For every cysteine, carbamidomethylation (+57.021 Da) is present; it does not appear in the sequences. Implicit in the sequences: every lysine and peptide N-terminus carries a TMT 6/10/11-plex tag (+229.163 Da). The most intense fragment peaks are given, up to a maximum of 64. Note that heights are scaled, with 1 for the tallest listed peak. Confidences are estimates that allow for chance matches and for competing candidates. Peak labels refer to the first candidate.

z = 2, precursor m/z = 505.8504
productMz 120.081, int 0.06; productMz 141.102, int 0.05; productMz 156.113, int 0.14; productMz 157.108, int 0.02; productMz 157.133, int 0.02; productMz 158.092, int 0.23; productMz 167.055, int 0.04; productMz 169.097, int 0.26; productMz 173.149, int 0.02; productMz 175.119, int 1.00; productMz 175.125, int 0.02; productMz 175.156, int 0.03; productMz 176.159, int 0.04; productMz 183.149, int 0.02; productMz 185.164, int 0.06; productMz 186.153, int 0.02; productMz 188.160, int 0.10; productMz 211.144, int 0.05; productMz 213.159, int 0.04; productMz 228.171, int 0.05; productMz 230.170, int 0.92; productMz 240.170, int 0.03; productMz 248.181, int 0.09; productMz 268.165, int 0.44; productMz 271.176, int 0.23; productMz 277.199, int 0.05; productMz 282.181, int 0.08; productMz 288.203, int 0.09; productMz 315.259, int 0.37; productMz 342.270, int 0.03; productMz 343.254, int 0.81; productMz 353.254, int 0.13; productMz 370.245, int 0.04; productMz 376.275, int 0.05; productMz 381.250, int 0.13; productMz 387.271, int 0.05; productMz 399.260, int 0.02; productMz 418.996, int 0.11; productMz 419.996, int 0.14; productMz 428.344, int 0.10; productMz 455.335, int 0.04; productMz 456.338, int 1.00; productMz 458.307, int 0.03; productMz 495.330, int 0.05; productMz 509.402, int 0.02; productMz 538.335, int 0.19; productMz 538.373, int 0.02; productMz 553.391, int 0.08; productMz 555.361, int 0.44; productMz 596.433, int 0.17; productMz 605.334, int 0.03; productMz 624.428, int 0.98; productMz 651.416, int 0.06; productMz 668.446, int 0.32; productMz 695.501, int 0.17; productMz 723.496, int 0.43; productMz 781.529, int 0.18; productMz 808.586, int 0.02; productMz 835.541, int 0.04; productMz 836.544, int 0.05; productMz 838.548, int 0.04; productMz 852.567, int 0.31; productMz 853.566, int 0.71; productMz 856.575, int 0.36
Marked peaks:
mz,ion
141.10,PA-CO internal
157.11,y(1)-H2O+
158.09,y(1)-NH3+
169.10,PA internal
175.12,y(1)+
183.15,LP-CO internal
185.16,VL-CO internal
211.14,LP internal
213.16,VL internal
230.17,intact tag
268.17,PAV internal
271.18,y(2)-NH3+
282.18,LPA internal
288.20,y(2)+
315.26,a(1)+
343.25,b(1)+
370.25,y(3)-NH3+
381.25,LPAV internal
387.27,y(3)+
428.34,a(2)+
456.34,b(2)+
458.31,y(4)+
538.34,y(5)-NH3+
553.39,b(3)+
555.36,y(5)+
596.43,a(4)+
624.43,b(4)+
651.42,y(6)-NH3+
668.45,y(6)+
695.50,a(5)+
723.50,b(5)+
Likeliest peptide: LLPAVLR - confident
Mods: only the fixed ones; Monoisotopic mass: 1009.6851 Da; Error: +1.1 ppm; Protein: Myotubularin-related protein 5 (SBF1, O95248); Protein's organism: Homo sapiens; Observed mass: 1009.686 Da; Order taken from the database: none

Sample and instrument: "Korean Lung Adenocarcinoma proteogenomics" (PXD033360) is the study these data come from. The analysed material came from Homo sapiens. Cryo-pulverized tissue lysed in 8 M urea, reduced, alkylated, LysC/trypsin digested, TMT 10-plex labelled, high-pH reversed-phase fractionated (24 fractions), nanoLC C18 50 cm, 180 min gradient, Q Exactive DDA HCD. Conditions of this sample: material: lung tissue; clinical group: never-smoker lung adenocarcinoma without EGFR or ALK alteration; extract: tryptic peptides, high-pH reversed-phase fraction, global proteome; fraction: 4. The protease here was trypsin. Note that the data were acquired on Q Exactive with HCD fragmentation.